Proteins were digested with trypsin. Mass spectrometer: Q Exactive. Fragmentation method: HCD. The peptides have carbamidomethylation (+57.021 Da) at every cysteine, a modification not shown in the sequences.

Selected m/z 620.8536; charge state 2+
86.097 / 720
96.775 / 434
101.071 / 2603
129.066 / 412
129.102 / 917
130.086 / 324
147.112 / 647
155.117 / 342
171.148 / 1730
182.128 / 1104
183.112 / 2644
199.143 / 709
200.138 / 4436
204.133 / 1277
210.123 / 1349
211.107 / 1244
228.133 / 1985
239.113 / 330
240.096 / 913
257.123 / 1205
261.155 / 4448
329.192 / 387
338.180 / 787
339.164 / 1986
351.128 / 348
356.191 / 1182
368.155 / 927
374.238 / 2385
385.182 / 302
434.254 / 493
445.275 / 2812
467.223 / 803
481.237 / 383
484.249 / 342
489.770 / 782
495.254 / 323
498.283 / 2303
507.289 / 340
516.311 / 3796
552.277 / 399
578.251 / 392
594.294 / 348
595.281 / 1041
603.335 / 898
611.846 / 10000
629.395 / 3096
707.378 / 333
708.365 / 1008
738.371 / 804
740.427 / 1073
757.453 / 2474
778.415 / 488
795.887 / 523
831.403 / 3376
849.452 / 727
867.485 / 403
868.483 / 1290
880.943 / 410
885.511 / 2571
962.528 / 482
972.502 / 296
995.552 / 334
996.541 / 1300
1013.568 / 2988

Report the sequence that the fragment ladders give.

Taking the precursor at m/z 620.8536 with its charge of 2+, we get a neutral mass of 1239.693 Da.

From the C-terminus, the y series, with water plus one proton (19.018) as its origin:
y1 147.112: +128.094 = K
y2 204.133: +57.021 = G
y3 261.155: +57.022 = G
y4 374.238: +113.083 = L/I
y5 445.275: +71.037 = A
y6 516.311: +71.036 = A
y7 629.395: +113.084 = L/I
y8 757.453: +128.058 = Q
y9 885.511: +128.058 = Q
y10 1013.568: +128.057 = Q
How far from the last y ion to MH+? 227.13 = a gap that may be A + R, or L/I + N, or Q + V (this step gives no order)

In the b series, reading runs from the N-terminus and begins at a proton (1.007):
b2 228.133: +227.126 = a gap that may be A + R, or L/I + N, or Q + V (this step gives no order)
b3 356.191: +128.058 = Q
b4 484.249: +128.058 = Q

Partial sequence: (227.126 Da)QQQLAALGGK. I and L are not distinguished.

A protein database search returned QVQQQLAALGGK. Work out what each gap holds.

- QV: calculated 227.127, observed 227.126
The peptide's calculated mass is 1239.694 Da.

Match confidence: high
Fragment ions: {"y1+": 147.112, "y2+": 204.133, "y3+": 261.155, "y4+": 374.238, "y5+": 445.275, "y6+": 516.311, "y7+": 629.395, "y8+": 757.453, "y9+": 885.511, "y10+": 1013.568, "y10++": 507.289, "b2+": 228.133, "b3+": 356.191, "b4+": 484.249, "y1-H2O+": 129.102, "y1-NH3+": 130.086, "y8-NH3+": 740.427, "y9-NH3+": 868.483, "y10-NH3+": 996.541, "b2-H2O+": 210.123, "b2-NH3+": 211.107, "b3-H2O+": 338.180, "b3-NH3+": 339.164, "b4-NH3+": 467.223, "b5-H2O+": 594.294, "b5-NH3+": 595.281, "b6-H2O+": 707.378, "b6-NH3+": 708.365, "b7-H2O+": 778.415, "b8-H2O+": 849.452, "b9-H2O+": 962.528, "a1+": 101.071, "a2+": 200.138, "prec-H2O++": 611.846, "int QQ": 257.123, "int QQQ": 385.182, "immonium L/I": 86.097}